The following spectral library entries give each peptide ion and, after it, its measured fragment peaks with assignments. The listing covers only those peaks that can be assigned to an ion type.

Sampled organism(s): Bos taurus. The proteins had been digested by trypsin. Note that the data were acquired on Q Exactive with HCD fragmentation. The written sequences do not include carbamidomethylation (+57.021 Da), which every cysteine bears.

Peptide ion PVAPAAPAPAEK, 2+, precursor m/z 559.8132
147.113 58 = y1; 169.133 55 = a2
197.128 100 = b2; 268.165 37 = b3
347.192 19 = y3; 426.235 20 = y9++
444.243 20 = y4; 612.338 32 = y6
851.467 55 = y9; 922.489 32 = y10
How sure: 0.98

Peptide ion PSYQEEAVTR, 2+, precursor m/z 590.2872
143.118 17 = int. AV-CO; 157.097 34 = a2
167.080 15 = b2-H2O; 171.111 10 = int. AV
175.118 17 = y1; 185.092 56 = b2
201.122 10 = int. VT; 276.165 13 = y2
292.127 13 = int. YQ; 330.144 21 = b3-H2O
348.154 13 = b3; 375.233 12 = y3
446.272 22 = y4; 476.208 11 = b4
575.314 37 = y5; 581.279 14 = precursor-H2O++
581.773 14 = precursor-NH3++; 704.357 74 = y6
814.395 10 = y7-H2O; 815.386 17 = y7-NH3
832.419 62 = y7; 995.479 87 = y8
1064.488 13 = y9-H2O; 1065.470 16 = y9-NH3
1082.513 100 = y9
How sure: 0.99